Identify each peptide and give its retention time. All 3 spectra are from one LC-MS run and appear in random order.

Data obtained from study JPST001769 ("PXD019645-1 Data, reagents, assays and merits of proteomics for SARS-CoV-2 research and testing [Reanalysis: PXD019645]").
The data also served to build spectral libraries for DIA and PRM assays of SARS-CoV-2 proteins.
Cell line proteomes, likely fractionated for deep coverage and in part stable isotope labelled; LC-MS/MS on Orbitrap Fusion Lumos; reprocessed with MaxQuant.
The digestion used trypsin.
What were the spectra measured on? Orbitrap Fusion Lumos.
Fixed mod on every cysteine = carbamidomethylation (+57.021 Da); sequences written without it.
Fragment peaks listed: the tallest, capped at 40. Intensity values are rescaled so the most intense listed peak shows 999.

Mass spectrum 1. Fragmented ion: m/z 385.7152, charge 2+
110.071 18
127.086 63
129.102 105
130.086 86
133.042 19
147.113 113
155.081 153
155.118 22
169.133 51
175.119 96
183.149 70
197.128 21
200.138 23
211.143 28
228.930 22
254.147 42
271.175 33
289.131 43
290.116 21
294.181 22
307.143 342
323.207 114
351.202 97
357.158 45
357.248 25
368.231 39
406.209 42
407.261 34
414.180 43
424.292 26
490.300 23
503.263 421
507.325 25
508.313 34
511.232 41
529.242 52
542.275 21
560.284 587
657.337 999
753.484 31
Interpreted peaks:
127.086  int(PG-CO)
129.102  y1-H2O
130.086  y1-NH3
133.042  immonium C(cam)
147.113  y1
155.081  int(PG)
169.133  int(PV-CO)
183.149  a2
197.128  int(PV)
211.143  b2
254.147  int(GPV)
289.131  y2-H2O
290.116  y2-NH3
307.143  y2
351.202  int(PGPV)
357.158  int(PVC)
406.209  y3
414.180  int(GPVC)
503.263  y4
511.232  int(PGPVC)
560.284  y5
657.337  y6
Ranking:
* IPGPVCK - high
tR = 4.8 min

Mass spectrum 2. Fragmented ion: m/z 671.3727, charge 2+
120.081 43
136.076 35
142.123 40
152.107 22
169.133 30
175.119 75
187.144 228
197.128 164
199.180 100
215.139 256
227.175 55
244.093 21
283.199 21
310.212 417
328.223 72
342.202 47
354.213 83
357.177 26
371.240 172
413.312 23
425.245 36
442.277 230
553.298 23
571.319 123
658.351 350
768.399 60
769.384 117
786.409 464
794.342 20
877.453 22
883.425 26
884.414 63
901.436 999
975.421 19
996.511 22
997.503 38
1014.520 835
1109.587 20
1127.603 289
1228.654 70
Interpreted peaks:
175.119  y1
187.144  a2
197.128  b2-H2O
199.180  int(IL-CO)
215.139  b2
227.175  int(IL)
244.093  int(DQ)
310.212  b3-H2O
328.223  b3
342.202  int(ILD)
354.213  y3-NH3
357.177  int(LDQ)
371.240  y3
442.277  y4
571.319  y5
658.351  y6
768.399  y7-H2O
769.384  y7-NH3
786.409  y7
884.414  y8-NH3
901.436  y8
996.511  y9-H2O
997.503  y9-NH3
1014.520  y9
1109.587  y10-H2O
1127.603  y10
1228.654  y11
Ranking:
* LTILDQSEAPVR - high
tR = 10.3 min

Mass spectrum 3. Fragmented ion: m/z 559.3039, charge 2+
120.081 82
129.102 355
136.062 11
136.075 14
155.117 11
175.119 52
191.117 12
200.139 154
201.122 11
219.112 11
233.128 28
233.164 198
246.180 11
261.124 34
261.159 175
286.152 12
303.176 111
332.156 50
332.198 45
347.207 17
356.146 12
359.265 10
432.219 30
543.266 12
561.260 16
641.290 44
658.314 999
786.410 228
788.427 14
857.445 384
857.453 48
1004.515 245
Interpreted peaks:
120.081  immonium F
175.119  y1
191.117  int(FA-CO)
200.139  int(AK)
219.112  int(FA)
233.164  a2
261.159  b2
286.152  y2-NH3
303.176  y2
332.198  b3
347.207  int(FAK)
356.146  int(PEE)
432.219  y3
561.260  y4
641.290  y5-NH3
658.314  y5
786.410  y6
857.445  y7
1004.515  y8
Ranking:
* IFAKPEEQR - high
tR = 3.8 min